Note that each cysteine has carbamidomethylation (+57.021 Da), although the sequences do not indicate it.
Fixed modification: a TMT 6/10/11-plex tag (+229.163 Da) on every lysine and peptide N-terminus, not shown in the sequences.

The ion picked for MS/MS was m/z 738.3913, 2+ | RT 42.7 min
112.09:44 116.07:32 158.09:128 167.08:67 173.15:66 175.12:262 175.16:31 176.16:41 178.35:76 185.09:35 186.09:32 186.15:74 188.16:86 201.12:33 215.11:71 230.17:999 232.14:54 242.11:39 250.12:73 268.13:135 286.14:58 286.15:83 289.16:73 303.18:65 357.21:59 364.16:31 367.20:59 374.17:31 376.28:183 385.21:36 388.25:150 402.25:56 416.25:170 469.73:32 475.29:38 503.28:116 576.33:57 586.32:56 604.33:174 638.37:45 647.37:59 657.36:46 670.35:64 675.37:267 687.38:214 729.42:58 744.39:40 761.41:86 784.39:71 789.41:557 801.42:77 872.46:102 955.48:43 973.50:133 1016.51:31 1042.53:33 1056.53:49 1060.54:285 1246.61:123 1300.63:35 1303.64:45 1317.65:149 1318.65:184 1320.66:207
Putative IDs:
* WSTANPSTVAGR, very strong
Modifications: only the fixed ones
Molecular formula: C61[13C]4H103N18[15N]O20
Theoretical neutral mass: 1474.7731 Da
Precursor error: -3.4 ppm
Backbone bonds with an ion: 10 of 11
Peak identities:
mz,ion
175.12,y(1) +R
232.14,y(2) +G
303.18,y(3) +A
402.25,y(4) +V
687.38,y(7) +PST
801.42,y(8) +N
872.46,y(9) +A
1060.54,y(11) +ST
416.25,b(1) +W
503.28,b(2) +S
604.33,b(3) +T
675.37,b(4) +A
789.41,b(5) +N
973.50,b(7) +PS
158.09,y(1)-NH3
215.11,y(2)-NH3
286.15,y(3)-NH3
670.35,y(7)-NH3
784.39,y(8)-NH3
1042.53,y(11)-H2O
586.32,b(3)-H2O
657.36,b(4)-H2O
955.48,b(7)-H2O
1056.53,b(8)-H2O
388.25,a(1)
475.29,a(2)
576.33,a(3)
647.37,a(4)
761.41,a(5)
167.08,internal PS-H2O
185.09,internal PS
186.09,internal AN
201.12,internal TV
268.13,internal PST-H2O
286.14,internal PST
374.17,internal STAN
385.21,internal PSTV
112.09,immonium R-NH3
230.17,intact tag

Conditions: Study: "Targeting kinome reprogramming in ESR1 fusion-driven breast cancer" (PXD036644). The study's record names Homo sapiens and Mus musculus. Sample conditions: material: patient-derived xenograft tumor; clinical group: ER-positive breast cancer; fraction: 05. Digestion of the proteins employed trypsin. Fragmentation by HCD; spectra measured on LTQ Orbitrap.